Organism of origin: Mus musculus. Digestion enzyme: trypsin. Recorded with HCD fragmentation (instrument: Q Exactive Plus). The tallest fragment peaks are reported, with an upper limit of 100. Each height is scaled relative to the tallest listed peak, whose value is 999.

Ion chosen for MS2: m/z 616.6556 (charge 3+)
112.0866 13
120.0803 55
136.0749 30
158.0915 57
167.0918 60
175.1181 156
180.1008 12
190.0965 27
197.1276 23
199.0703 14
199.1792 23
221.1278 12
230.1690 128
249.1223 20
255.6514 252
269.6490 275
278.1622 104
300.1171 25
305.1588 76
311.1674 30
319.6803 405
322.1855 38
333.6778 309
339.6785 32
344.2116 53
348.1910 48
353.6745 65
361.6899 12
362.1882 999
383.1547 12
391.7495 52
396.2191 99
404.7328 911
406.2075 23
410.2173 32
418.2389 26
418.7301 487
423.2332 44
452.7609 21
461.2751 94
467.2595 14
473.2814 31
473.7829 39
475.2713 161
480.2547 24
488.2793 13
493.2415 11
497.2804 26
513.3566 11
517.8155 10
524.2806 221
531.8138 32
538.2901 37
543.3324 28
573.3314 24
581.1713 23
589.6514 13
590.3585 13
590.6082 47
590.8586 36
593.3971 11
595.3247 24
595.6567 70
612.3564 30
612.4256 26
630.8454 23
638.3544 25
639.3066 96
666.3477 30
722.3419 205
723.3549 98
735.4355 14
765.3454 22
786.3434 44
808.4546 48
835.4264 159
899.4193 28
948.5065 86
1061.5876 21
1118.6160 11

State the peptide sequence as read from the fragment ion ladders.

The 3+ precursor ion, m/z 616.6556, has neutral mass 1846.945 Da.

y-ion series, C-terminus onward, starting at 19.018 (water plus a proton):
y1 175.1181: +156.1003 = R
y2 322.1855: +147.0674 = F
y3 423.2332: +101.0477 = T
y4 524.2806: +101.0474 = T
y5 639.3066: +115.0260 = D
y6 786.3434: +147.0368 = M(+15.99)
y7 899.4193: +113.0759 = L/I
MH+ - last y ion: 948.53 = residues left unassigned

Reading the b ions from the N-terminus, with a proton (1.007) as the start:
b1 344.2116: +343.2043 = N with the terminal +229.16
b2 538.2901: +194.0785 = H(+57.02)
b3 666.3477: +128.0576 = Q

Joining the ladders at b 666.3477 and y 899.4193: 283.19 = residues left unassigned

Result: [TMT6plex]-NH[Carbamidomethyl]Q<283.19>LM[Oxidation]DTTFR, incomplete where a mass is shown. Leu and Ile weigh the same, so both are written L.

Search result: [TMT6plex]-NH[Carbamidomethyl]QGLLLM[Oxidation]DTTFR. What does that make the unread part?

- GLL: calculated 283.190, observed 283.19
The peptide's calculated mass is 1846.956 Da.

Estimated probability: 90%
Peak assignments:
112.0866: imm. R-NH3
120.0803: imm. F
158.0915: y1-NH3+
175.1181: y1+
221.1278: int(TF-CO)
230.1690: cleaved tag
249.1223: int(TF)
269.6490: b2++
305.1588: y2-NH3+
322.1855: y2+
333.6778: b3++
344.2116: b1+
353.6745: b4-NH3++
362.1882: b4++
406.2075: y3-NH3+
410.2173: b5-NH3++
418.7301: b5++
423.2332: y3+
475.2713: b6++
524.2806: y4+
531.8138: b7++
538.2901: b2+
595.3247: precursor-CH4SO+++
638.3544: a3+
639.3066: y5+
666.3477: b3+
722.3419: y6-CH4SO+
786.3434: y6+
835.4264: y7-CH4SO+
899.4193: y7+
948.5065: y8-CH4SO+
1061.5876: y9-CH4SO+
1118.6160: y10-CH4SO+